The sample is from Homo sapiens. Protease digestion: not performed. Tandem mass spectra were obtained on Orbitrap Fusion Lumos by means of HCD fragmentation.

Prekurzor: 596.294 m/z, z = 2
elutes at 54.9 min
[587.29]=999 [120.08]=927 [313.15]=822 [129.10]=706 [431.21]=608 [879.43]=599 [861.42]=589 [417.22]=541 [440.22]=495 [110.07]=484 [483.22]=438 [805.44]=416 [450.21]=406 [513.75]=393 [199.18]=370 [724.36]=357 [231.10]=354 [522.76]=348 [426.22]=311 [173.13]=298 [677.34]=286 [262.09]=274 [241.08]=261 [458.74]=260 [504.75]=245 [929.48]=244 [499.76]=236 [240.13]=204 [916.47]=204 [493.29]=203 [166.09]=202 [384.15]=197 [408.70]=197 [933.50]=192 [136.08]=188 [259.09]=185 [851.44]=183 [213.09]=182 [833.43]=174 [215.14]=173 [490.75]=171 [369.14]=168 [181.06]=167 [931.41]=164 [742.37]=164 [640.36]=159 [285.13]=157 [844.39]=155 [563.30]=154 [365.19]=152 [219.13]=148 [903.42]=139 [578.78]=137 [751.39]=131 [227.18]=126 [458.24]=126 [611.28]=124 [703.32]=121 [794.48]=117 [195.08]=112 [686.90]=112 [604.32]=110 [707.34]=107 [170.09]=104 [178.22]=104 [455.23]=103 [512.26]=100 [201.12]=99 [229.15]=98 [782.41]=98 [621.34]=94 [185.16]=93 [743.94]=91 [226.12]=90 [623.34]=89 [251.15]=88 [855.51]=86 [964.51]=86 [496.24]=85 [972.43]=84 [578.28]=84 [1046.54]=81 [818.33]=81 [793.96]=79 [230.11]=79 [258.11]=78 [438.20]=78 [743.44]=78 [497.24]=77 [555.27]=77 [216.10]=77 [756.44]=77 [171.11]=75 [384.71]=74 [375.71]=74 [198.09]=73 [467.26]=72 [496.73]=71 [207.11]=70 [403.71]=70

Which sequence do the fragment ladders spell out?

The precursor at m/z 596.294, charge 2+, has a neutral mass of 1190.573 Da.

From a start of water plus a proton (19.018), the y ions read from the C-terminal end:
y1 166.09: +147.07 = F
y2 313.15: +147.06 = F
y3 450.21: +137.06 = H
y4 563.30: +113.09 = L/I
y5 677.34: +114.04 = N
y6 805.44: +128.10 = K
y7 933.50: +128.06 = Q
Last y ion to whole peptide (MH+): 258.08 = a gap consistent with E + E

b ions read from the N-terminal end; the starting point is a proton (1.007):
b2 259.09: +258.08 = a gap consistent with E + E
b? 742.37: +483.28 = a gap (residues unknown)
b? 879.43: +137.06 = H
MH+ minus water minus the last b ion: 294.14 = a gap consistent with F + F

These steps get as far as <gap 258.08>QKNLHFF, leaving the gaps open. L = Leu or Ile.

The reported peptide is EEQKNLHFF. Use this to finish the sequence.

Gap 258.08 -> EE (258.085)
The peptide's calculated mass is 1190.572 Da.

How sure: near certain, 99%
Assignments: 110.07 (immonium H), 120.08 (immonium F), 166.09 (y1), 230.11 (internal-EQ-CO), 231.10 (a2), 241.08 (b2-H2O), 251.15 (internal-LH), 258.11 (internal-EQ), 259.09 (b2), 285.13 (internal-HF), 313.15 (y2), 365.19 (internal-NLH), 369.14 (b3-H2O), 431.21 (b7-H2O^2), 440.22 (b7^2), 450.21 (y3), 458.74 (y7-NH3^2), 493.29 (internal-KNLH), 497.24 (b4-H2O), 504.75 (b8-H2O^2), 512.26 (internal-NLHF), 513.75 (b8^2), 522.76 (y8-H2O^2), 563.30 (y4), 587.29 (prec-H2O^2), 611.28 (b5-H2O), 677.34 (y5), 724.36 (b6-H2O), 742.37 (b6), 805.44 (y6), 851.44 (a7), 861.42 (b7-H2O), 879.43 (b7), 916.47 (y7-NH3), 933.50 (y7)